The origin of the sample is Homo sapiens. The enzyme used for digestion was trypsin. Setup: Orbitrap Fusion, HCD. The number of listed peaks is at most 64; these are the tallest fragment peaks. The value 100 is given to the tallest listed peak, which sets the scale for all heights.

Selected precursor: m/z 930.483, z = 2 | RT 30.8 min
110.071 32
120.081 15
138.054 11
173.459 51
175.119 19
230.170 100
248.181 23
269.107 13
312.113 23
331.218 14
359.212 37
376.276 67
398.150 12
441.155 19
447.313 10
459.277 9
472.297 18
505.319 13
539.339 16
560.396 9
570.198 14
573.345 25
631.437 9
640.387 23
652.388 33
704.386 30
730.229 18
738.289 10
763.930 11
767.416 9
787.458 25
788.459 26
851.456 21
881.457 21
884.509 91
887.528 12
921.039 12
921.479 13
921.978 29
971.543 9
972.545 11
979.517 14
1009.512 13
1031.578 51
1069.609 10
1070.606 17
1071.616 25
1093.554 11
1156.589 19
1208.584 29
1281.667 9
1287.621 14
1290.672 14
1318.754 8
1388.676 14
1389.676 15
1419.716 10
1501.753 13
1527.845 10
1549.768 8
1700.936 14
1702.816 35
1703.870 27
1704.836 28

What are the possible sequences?
(tmt)-ELTMFQNDFEK(tmt), probability 0.99

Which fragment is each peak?
whole tag = 230.17, y1 = 376.28, b1 = 359.21, y3 = 652.39, b4 = 704.39, b8 = 1208.58, precursor-NH3++ = 921.98, b3 = 573.35, b5 = 851.46, y5 = 881.46, y7 = 1156.59, b2 = 472.30, y9 iso1 = 1389.68, imm F = 120.08, y8 = 1287.62, y9 = 1388.68, b6 = 979.52, a1 = 331.22, precursor-H2O++ = 921.48, y10 = 1501.75, y6 = 1009.51, y2 = 505.32, b7 = 1093.55, y4 = 767.42

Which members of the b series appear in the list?
b1, b2, b3, b4, b5, b6, b7 and b8.

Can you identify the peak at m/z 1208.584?
You are looking at b8 at m/z 1208.584, which corresponds to the first 8 residues (ELTMFQND), charge 1+.

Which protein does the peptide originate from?
Centriole and centriolar satellite protein OFD1 (OFD1, O75665), residues 241 to 251.

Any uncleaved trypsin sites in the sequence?
No missed cleavages.